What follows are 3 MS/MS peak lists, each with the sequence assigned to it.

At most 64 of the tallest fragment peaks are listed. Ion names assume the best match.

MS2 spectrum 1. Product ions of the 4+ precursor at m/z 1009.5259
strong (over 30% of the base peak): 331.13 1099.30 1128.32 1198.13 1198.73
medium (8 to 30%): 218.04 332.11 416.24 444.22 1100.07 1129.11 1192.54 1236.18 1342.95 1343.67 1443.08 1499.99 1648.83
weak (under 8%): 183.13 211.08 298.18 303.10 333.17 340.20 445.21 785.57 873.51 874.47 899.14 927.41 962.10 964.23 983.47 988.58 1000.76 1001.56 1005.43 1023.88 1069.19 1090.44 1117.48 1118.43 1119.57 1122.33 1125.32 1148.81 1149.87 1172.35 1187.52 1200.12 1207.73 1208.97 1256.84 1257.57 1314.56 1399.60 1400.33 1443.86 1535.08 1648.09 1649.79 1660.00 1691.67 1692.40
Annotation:
mz,ion
1000.76,y8+
1343.67,y11+ +VDE
785.57,y13++ +IL
964.23,y16++ +YHG
1256.84,y21++
1342.95,y23++ +GD
1443.08,y25++ +SL
1535.08,y27++ +AL
1648.09,y29++ +PE
1099.30,y29+++
1691.67,y30++ +S
1128.32,y30+++
1198.13,y32+++ +PI
218.04,b2+ +C[Carbamidomethyl]G
331.13,b3+ +L
444.22,b4+ +L
983.47,y8-NH3+
988.58,b19-H2O++
303.10,a3+
416.24,a4+
445.21,b4+ M+1
Proposed sequence: C[Carbamidomethyl]GLLPISPEALSLGDVAYHDYHGILVDEEEKILIQK
Match confidence: probable, 90%
Alternatives: none in contention
Mods: carbamidomethylation on C1 | Precursor mass error: +0.8 ppm | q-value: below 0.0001 | Organism: Mus musculus | Neutral mass: 4034.074 Da

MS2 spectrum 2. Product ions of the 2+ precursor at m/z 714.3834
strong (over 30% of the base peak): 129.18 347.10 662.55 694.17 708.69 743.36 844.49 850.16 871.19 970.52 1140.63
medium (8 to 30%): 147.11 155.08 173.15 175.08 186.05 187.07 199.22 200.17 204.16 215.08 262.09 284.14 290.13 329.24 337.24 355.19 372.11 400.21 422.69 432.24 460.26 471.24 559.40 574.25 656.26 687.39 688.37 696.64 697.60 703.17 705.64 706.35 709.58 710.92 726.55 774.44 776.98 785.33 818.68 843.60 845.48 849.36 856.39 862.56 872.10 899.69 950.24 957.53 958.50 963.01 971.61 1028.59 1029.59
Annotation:
mz,ion
175.08,y1+ +R
743.36,y7+
856.39,y8+ +L
215.08,y2-NH3+
329.24,y3+ or b3+
705.64,precursor-H2O++
Proposed sequence: KISGGELQSAQPGR
Match confidence: probable, 90%
Alternatives: none in contention
Mods: none | Precursor mass error: -0.4 ppm | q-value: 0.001 | Organism: Mus musculus | Neutral mass: 1426.752 Da

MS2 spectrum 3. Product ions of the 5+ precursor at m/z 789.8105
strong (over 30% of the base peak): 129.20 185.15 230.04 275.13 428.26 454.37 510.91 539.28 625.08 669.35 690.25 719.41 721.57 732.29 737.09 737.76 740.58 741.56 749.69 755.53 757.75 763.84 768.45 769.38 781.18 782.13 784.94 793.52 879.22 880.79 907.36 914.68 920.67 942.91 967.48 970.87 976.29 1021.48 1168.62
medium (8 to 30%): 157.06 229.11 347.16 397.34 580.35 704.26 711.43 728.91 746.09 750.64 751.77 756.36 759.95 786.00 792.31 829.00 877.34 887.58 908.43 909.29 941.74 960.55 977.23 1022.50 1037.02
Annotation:
mz,ion
428.26,y4+
669.35,y6+ +LQ
740.58,y7+ +A
967.48,y9+ +QV
877.34,y17++
880.79,y24+++
275.13,b2+ +HH
580.35,b5+ +AAY
397.34,b7++ +VN
907.36,b8+ +N
454.37,b8++
510.91,b9++ +L
793.52,b7+ or b21+++
1037.02,y20-NH3++ or y20-H2O++
741.56,y7+ M+1
Proposed sequence: HHAAYVNNLNATEEKYHEALAKGDVTTQVALQPALK
Match confidence: probable, 90%
Alternatives: none in contention
Mods: none | Precursor mass error: -0.5 ppm | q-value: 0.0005 | Organism: Mus musculus | Neutral mass: 3944.016 Da

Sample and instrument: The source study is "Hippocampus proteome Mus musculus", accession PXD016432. The sample originates from Mus musculus. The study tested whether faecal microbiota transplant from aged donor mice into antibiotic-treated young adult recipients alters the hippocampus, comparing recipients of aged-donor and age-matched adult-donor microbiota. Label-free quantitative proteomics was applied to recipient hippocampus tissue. Cleavage enzyme: trypsin. Acquired on Orbitrap Fusion ETD with HCD. Fragment masses are of low resolution, good to about 0.5 m/z.